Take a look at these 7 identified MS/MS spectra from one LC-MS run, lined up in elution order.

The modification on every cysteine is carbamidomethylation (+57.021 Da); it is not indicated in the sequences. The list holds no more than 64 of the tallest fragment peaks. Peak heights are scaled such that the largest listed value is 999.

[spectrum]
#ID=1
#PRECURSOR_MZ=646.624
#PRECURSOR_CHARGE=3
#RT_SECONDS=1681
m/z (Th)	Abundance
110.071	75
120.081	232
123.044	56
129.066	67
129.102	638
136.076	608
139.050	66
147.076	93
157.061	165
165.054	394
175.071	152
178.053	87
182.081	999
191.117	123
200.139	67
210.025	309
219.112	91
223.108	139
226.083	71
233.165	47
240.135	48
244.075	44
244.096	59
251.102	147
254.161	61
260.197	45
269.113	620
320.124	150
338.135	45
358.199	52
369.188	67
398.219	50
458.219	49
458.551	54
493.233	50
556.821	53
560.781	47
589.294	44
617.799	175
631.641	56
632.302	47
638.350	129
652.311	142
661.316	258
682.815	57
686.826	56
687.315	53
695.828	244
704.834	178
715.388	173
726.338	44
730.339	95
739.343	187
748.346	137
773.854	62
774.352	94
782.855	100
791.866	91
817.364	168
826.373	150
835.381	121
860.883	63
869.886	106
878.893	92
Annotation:
182.08: y1
269.11: y2
219.11: b2
715.39: b6
358.20: b6++
560.78: b10++
589.29: b11++
617.80: b12++
661.32: b13++
704.83: b14++
748.35: b15++
791.87: b16++
835.38: b17++
878.89: b18++
251.10: y2-H2O
338.14: y3-H2O
652.31: b13-H2O++
695.83: b14-H2O++
739.34: b15-H2O++
782.86: b16-H2O++
826.37: b17-H2O++
869.89: b18-H2O++
191.12: a2
147.08: int SS-CO
157.06: int SS-H2O
175.07: int SS
200.14: int AK
254.16: int PR
369.19: int PRN(deam)
120.08: imm(F)
136.08: imm(Y)
Sequence: FAKPRN(deam)QGGYGGSSSSSSY
Confidence: strong, 95%
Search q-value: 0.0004 | Precursor neutral mass: 1936.850 Da

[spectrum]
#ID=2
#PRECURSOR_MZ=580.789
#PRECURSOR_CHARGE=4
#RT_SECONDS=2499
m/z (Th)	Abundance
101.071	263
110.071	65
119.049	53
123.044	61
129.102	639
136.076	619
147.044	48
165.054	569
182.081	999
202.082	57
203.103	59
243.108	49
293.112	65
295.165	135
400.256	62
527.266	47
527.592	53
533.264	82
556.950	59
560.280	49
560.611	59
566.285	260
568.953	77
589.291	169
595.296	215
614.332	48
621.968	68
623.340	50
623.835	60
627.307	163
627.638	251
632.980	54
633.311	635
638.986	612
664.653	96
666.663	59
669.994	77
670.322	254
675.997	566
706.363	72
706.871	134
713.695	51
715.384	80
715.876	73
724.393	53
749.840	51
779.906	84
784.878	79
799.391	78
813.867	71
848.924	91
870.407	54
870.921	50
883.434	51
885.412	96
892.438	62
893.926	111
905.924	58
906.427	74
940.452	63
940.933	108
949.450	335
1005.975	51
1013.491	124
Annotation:
182.08: y1
295.17: y2
400.26: b4
706.36: b13++
799.39: b15++
533.26: b15+++
848.92: b16++
566.29: b16+++
892.44: b17++
595.30: b17+++
633.31: b18+++
1013.49: b19++
676.00: b19+++
713.70: b20+++
883.43: b17-H2O++
940.45: b18-H2O++
202.08: int SN
243.11: int NQ
101.07: imm(Q)
110.07: imm(H)
136.08: imm(Y)
Sequence: KSAIGEGMTRKDHADVSNQLY
Confidence: strong, 90%
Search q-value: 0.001 | Species: Homo sapiens | Precursor neutral mass: 2319.127 Da

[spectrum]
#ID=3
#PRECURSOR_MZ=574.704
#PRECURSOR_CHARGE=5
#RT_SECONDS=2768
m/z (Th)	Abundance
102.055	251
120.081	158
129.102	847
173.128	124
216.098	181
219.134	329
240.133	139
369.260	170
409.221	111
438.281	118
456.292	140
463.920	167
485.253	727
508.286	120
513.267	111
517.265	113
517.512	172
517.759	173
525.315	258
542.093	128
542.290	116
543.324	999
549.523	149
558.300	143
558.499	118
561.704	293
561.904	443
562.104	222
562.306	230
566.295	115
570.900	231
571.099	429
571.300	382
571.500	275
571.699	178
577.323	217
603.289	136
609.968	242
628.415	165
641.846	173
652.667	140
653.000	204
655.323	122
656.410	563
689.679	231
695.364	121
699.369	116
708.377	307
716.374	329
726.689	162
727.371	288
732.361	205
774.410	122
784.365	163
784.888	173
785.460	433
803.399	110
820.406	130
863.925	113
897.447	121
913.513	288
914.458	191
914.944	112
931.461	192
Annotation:
409.22: y3
508.29: y4
655.32: y5
784.37: y6
897.45: y7
577.32: y9++
641.85: y10++
727.37: y12++
485.25: y12+++
784.89: y13++
820.41: y14++
863.93: y15++
914.46: y16++
609.97: y16+++
652.67: y17+++
369.26: b3
456.29: b4
543.32: b5
656.41: b6
785.46: b7
913.51: b8
708.38: b13++
120.08: b2-NH3++
438.28: b4-H2O
525.32: b5-H2O
699.37: b13-H2O++
628.42: a6
561.70: parent-CH4SO^5
570.90: parent-H2O^5
571.10: parent-NH3^5
102.06: imm(E)
561.90: parent-CH4SO^5 isotope
562.10: parent-CH4SO^5 2nd isotope
562.31: parent-CH4SO^5 3rd isotope
571.30: parent-NH3^5 isotope
571.50: parent-NH3^5 2nd isotope
571.70: parent-NH3^5 3rd isotope
653.00: y17+++ isotope
Sequence: RVISSIEQKTSADGNEKKIEM(ox)VRAY selected as M+1
Confidence: very strong, 99%
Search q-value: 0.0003 | Species: Homo sapiens | Precursor neutral mass: 2868.484 Da (M+1 peak)

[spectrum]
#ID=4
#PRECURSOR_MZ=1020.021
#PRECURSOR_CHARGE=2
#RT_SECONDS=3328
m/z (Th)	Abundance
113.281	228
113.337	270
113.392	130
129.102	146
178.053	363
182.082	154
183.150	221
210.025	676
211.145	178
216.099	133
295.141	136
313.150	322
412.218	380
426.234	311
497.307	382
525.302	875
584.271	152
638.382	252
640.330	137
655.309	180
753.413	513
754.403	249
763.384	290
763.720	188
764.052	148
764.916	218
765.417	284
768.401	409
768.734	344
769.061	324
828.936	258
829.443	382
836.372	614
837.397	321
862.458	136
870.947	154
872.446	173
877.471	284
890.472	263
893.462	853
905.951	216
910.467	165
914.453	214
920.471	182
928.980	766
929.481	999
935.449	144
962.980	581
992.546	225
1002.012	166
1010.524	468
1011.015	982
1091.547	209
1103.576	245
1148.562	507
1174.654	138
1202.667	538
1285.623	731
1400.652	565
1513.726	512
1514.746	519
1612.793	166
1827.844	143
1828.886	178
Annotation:
182.08: y1
836.37: y7
935.45: y8
1091.55: y9
1148.56: y10
1285.62: y11
1400.65: y12
1513.73: y13
1612.79: y14
870.95: y15++
914.45: y16++
962.98: y17++
211.15: b2
426.23: b4
525.30: b5
638.38: b6
753.41: b7
890.47: b8
1103.58: b10
1202.67: b11
764.92: b14++
828.94: b15++
893.46: b16++
928.98: b17++
905.95: y16-NH3++
872.45: b8-H2O
929.48: b9-H2O
920.47: b17-NH3++
183.15: a2
497.31: a5
1010.52: parent-H2O++
1011.02: parent-NH3++
216.10: int SQ
295.14: int PSQ-H2O
313.15: int PSQ
412.22: int PSQV
640.33: int PSQVID
765.42: b14++ isotope
829.44: b15++ isotope
Sequence: LPSQVIDHGRVPTQQEAY selected as M+1
Confidence: very strong, 99%
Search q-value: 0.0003 | Species: Homo sapiens | Precursor neutral mass: 2038.027 Da (M+1 peak)

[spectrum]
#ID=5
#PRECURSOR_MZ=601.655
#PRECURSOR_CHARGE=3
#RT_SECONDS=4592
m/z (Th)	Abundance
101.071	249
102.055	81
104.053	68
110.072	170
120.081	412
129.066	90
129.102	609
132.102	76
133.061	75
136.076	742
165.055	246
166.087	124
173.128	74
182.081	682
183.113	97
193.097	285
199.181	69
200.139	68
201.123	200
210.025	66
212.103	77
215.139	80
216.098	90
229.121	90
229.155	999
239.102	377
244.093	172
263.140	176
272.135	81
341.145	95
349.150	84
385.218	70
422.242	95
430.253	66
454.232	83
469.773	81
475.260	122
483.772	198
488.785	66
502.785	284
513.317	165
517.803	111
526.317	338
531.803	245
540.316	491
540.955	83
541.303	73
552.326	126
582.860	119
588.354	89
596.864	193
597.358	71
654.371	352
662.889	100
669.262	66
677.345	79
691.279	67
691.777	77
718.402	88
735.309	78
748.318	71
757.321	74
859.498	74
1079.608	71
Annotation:
182.08: y1
239.10: y2
272.14: b2
385.22: b3
513.32: b4
483.77: b8++
1079.61: b9
540.32: b9++
596.86: b10++
654.37: b11++
718.40: b12++
349.15: y3-H2O
475.26: b8-NH3++
531.80: b9-NH3++
588.35: b10-NH3++
341.15: int PEN
454.23: int PENL
101.07: imm(Q)
102.06: imm(E)
136.08: imm(Y)
Sequence: RDLKPENLLIDQQGY selected as M+1
Confidence: very strong, 99%
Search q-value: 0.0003 | Precursor neutral mass: 1801.943 Da (M+1 peak)

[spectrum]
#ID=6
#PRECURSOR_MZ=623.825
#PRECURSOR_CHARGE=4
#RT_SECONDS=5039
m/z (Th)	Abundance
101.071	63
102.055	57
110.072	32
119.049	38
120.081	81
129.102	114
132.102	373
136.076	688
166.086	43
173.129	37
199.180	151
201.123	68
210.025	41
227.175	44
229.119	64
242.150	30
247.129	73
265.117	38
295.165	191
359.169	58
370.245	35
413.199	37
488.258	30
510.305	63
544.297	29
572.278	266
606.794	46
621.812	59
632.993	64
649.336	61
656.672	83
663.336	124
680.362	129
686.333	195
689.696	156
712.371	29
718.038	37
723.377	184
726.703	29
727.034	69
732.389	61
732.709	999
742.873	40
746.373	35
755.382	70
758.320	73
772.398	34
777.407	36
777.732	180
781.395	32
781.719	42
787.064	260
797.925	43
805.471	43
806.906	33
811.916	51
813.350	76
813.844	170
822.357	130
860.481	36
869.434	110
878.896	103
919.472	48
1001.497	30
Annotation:
132.10: y1
295.17: y2
359.17: b3
572.28: b10++
621.81: b11++
686.33: b12++
742.87: b13++
806.91: b14++
632.99: b16+++
656.67: b17+++
689.70: b18+++
732.71: b19+++
787.06: b20+++
201.12: int VE-CO
229.12: int VE
242.15: int QL
101.07: imm(Q)
102.06: imm(E)
136.08: imm(Y)
Sequence: RSDSQLRNADVELQQRAVEYL selected as M+2
Confidence: very strong, 99%
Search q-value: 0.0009 | Species: Homo sapiens | Precursor neutral mass: 2491.271 Da (M+2 peak)

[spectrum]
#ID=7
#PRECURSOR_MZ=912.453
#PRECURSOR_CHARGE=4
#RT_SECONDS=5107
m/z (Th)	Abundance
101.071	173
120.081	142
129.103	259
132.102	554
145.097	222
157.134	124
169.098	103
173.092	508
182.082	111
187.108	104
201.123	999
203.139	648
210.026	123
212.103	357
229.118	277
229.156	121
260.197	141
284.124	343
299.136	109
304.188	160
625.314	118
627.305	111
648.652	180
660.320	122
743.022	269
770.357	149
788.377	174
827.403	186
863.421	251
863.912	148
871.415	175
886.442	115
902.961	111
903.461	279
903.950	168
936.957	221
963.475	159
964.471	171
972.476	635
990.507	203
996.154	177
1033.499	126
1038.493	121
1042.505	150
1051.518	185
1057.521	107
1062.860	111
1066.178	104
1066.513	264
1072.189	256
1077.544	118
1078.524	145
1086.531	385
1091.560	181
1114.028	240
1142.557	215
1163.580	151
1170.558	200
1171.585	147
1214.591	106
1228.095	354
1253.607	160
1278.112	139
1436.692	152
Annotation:
132.10: y1
203.14: y2
304.19: y3
990.51: y9
1091.56: y10
229.12: b2
1086.53: b21++
1170.56: b23++
1228.10: b24++
886.44: y8-NH3
1042.51: b20-NH3++
201.12: a2
284.12: int PAD
299.14: int PNS
101.07: imm(Q)
120.08: imm(F)
Sequence: DLPNSGGEAQAKKLGNNCVFAPADVTSEKDVQTAL selected as M+2
Confidence: strong, 90%
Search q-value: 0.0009 | Species: Homo sapiens | Precursor neutral mass: 3645.783 Da (M+2 peak)

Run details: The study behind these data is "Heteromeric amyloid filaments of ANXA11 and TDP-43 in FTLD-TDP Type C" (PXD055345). Material from Homo sapiens was analysed. Conditions of this sample: material: prefrontal cortex, sarkosyl-insoluble filament extract; clinical group: FTLD-TDP type C; extract: sarkosyl-insoluble, chymotrypsin digest; fraction: 3. For digestion, chymotrypsin was used. Which instrument and fragmentation? Q Exactive Plus and HCD.